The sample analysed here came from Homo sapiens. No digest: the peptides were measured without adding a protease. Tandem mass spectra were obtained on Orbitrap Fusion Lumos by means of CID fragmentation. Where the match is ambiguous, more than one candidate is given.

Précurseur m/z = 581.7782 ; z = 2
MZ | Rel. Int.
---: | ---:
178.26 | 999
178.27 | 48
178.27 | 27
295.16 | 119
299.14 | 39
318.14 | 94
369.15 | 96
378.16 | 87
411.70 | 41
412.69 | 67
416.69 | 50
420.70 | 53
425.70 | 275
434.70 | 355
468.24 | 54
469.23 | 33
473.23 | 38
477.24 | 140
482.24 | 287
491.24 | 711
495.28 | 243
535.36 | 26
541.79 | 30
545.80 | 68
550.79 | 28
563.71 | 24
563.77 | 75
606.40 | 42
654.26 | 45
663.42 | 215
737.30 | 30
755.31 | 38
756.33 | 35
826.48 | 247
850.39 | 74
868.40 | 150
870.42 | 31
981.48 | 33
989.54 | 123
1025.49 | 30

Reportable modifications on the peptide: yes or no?
No modification to report.

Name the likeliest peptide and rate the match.
HSEYHTLLY
Certainty: very high

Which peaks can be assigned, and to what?
295.16 y2+, 1025.49 y8+, 654.26 b5+, 755.31 b6+, 378.16 b6++, 868.40 b7+, 434.70 b7++, 981.48 b8+, 491.24 b8++, 737.30 b6-H2O+, 369.15 b6-H2O++, 850.39 b7-H2O+, 425.70 b7-H2O++, 482.24 b8-H2O++

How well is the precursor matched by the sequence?
By calculation the m/z is 581.7800, which means an error of -3.1 ppm.

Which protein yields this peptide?
Histone deacetylase 5 (HDAC5, Q9UQL6), residues 744 to 752.